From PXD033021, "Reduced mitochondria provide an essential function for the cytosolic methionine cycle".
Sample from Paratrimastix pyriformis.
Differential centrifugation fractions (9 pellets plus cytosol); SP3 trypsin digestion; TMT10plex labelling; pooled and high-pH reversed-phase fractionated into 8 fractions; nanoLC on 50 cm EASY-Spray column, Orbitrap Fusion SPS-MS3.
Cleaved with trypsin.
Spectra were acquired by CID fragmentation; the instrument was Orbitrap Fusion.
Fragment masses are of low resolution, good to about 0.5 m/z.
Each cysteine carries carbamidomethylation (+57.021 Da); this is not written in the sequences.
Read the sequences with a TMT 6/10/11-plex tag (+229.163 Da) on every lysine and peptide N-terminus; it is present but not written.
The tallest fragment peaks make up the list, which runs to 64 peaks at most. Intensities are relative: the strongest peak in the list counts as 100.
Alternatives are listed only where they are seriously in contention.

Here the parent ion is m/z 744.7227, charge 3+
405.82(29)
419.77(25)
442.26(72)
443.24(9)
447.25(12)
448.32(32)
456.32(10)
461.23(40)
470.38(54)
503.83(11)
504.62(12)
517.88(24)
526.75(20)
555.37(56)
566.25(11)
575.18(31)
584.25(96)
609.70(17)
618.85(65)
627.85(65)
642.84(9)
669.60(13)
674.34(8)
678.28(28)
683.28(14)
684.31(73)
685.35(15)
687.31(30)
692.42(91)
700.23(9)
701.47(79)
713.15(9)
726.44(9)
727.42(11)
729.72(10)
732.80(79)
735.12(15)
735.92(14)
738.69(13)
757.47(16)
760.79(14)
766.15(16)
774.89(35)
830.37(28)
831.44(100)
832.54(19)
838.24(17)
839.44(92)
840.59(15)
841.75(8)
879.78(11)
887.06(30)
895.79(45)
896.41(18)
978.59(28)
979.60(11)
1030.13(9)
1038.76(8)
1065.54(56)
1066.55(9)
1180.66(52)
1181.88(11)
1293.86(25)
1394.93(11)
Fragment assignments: 442.26 y(4), 555.37 y(5) +I, 684.31 y(6) +E, 831.44 y(7) +F, 978.59 y(8) +F, 1065.54 y(9) +S, 1180.66 y(10) +D, 419.77 b(5)^2, 470.38 b(6)^2 +T, 526.75 b(7)^2 +L, 584.25 b(8)^2 +D, 627.85 b(9)^2 +S, 701.47 b(10)^2 +F, 774.89 b(11)^2 +F, 839.44 b(12)^2 +E, 895.79 b(13)^2 +I, 757.47 y(13)-H2O^2, 683.28 b(4)-H2O, 618.85 b(9)-H2O^2, 692.42 b(10)-H2O^2, 830.37 b(12)-H2O^2, 887.06 b(13)-H2O^2, 738.69 parent-H2O^3, 443.24 y(4) isotope, 685.35 y(6) isotope, 832.54 y(7) isotope, 979.60 y(8) isotope, 1066.55 y(9) isotope
Top candidate: VEQDHTLDSFFEIPAVR
Assignment confidence: near certain, 99%
Could also be: -
Modifications: only the fixed ones
Chemical formula: C98[13C]4H155N24[15N]O31
Calculated monoisotopic mass: 2231.1425 Da
Precursor mass error: +1.7 ppm
Cleavages seen: 9 of 16
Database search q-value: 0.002
From protein: E3 ubiquitin-protein ligase (PAPYR_3188, A0ABQ8UN07)
Residues: 3082-3098
Neutral mass: 2231.146 Da
Order not shown by the fragments: V1-H5, P14-R17